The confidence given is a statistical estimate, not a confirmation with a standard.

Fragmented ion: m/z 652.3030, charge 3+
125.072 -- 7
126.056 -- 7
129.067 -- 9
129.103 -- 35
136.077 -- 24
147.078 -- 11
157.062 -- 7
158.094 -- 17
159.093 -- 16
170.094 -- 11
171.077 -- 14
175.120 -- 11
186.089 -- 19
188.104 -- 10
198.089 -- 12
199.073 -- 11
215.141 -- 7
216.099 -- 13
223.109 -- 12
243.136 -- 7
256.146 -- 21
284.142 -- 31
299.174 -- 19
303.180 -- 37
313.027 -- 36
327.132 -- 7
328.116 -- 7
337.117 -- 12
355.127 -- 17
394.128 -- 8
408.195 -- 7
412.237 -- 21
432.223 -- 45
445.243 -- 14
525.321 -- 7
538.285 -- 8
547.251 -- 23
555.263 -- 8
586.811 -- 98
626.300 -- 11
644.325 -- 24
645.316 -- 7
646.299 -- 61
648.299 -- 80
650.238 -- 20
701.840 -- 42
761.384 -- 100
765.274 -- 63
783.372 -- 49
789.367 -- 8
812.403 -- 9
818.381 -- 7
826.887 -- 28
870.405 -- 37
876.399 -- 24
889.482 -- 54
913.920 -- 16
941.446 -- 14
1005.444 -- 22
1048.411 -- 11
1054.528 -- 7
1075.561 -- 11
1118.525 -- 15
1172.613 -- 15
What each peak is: {"y1+ +R": 175.120, "y2+ +Q": 303.180, "y3+ +E": 432.223, "y4+ +D": 547.251, "y5+ +T": 648.299, "y6+ +I": 761.384, "y7+ +K": 889.482, "y7++": 445.243, "y8+ +W": 1075.561, "y8++": 538.285, "y9+ +P": 1172.613, "y9++": 586.811, "y10++ +D": 644.325, "y11++ +D": 701.840, "y12++ +Y": 783.372, "y13++ +S": 826.887, "y14++ +S": 870.405, "y15++ +S": 913.920, "b2+ +QS": 216.099, "y1-NH3+": 158.094, "y13-NH3++": 818.381, "b2-H2O+": 198.089, "b2-NH3+": 199.073, "b7-H2O+": 765.274, "b9-H2O+": 1048.411, "a2+": 188.104, "precursor-H2O+++": 646.299, "int. IT": 215.141, "int. PW-CO": 256.146, "int. PW": 284.142, "int. DDP": 328.116, "int. YDD": 394.128, "int. PWK": 412.237, "int. PWKI": 525.321, "Imm-Y": 136.077, "Imm-W": 159.093}
Best hit: QSSSYDDPWKITDEQR - very strong
Modified residues: none; Error: +8.5 ppm; Intensity explained: 73%; Taxon: Homo sapiens

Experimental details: The sample was obtained from Homo sapiens. Digestion enzyme: trypsin. The peptide ions were fragmented by HCD.